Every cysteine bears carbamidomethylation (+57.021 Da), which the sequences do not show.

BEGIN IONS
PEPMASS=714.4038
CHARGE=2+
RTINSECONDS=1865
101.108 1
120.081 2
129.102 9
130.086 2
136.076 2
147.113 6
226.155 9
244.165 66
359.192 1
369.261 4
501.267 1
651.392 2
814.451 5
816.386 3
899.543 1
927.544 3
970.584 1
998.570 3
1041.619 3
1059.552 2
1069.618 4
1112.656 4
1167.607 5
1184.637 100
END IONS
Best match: RVIPGQYLAADPK (confidence 99%)
Error: -0.1 ppm
Share of listed intensity explained: 96%
Bond coverage: 8 of 12
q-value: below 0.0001
Protein: Pre-mRNA-splicing factor RSE1 (SMACR_08834, A0A8S8Z9V9)
Taxon: Sordaria macrospora
Peak identities:
imm(K) 101.11
y1-H2O 129.10
y1-NH3 130.09
imm(Y) 136.08
y1 147.11
y2-H2O 226.16
y2 244.17
y3 359.19
b3 369.26
y5 501.27
b6 651.39
b7 814.45
a8 899.54
b8 927.54
a9 970.58
b9 998.57
a10 1041.62
y10 1059.55
b10 1069.62
b11-NH3 1167.61
b11 1184.64

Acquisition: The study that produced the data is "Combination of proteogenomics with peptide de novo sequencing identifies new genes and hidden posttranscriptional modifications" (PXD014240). Sampled organism(s): Sordaria macrospora. Conditions of this sample: strain: R19027 (wild type); genotype: wild type; genome: PRJNA391581; material: mycelium; time: 7 days; medium: BMM liquid medium; method: trypsin digestion, pH 8. Protease used: trypsin.